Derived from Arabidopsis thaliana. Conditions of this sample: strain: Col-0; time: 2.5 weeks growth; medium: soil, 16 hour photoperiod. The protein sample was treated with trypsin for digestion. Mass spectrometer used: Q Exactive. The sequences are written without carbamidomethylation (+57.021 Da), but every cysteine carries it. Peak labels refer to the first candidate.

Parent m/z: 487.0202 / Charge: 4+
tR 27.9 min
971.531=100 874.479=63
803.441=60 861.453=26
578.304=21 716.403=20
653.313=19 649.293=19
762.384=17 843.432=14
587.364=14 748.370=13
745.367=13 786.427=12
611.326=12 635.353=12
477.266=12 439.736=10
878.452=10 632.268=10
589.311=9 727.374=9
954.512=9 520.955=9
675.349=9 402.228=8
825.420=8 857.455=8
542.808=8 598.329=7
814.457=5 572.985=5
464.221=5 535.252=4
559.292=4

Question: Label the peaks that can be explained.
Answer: 587.364 y5, 716.403 y6 +E, 803.441 y7 +S, 402.228 y7^2, 874.479 y8 +A, 971.531 y9 +P, 542.808 y10^2 +L, 635.353 y12^2 +AN, 520.955 y14^3 +KY, 559.292 y15^3 +D, 578.304 y16^3 +G, 611.326 y17^3 +V, 861.453 b8, 814.457 b15^2, 857.455 y8-NH3, 954.512 y9-NH3, 477.266 y9-H2O^2, 843.432 b8-H2O, 727.374 b14-H2O^2

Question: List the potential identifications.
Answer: LVGDKYANLPASEIRGNK, near certain, 99%

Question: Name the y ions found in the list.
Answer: y5, y6, y7, y8, y9, y10, y12, y14, y15, y16 and y17.

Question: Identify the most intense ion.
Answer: mz=971.531; ion=y9; description=the last 9 residues (PASEIRGNK), charge 1+

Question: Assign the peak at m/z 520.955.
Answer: Assignment for m/z 520.955: y14^3, i.e. the last 14 residues (KYANLPASEIRGNK), charge 3+.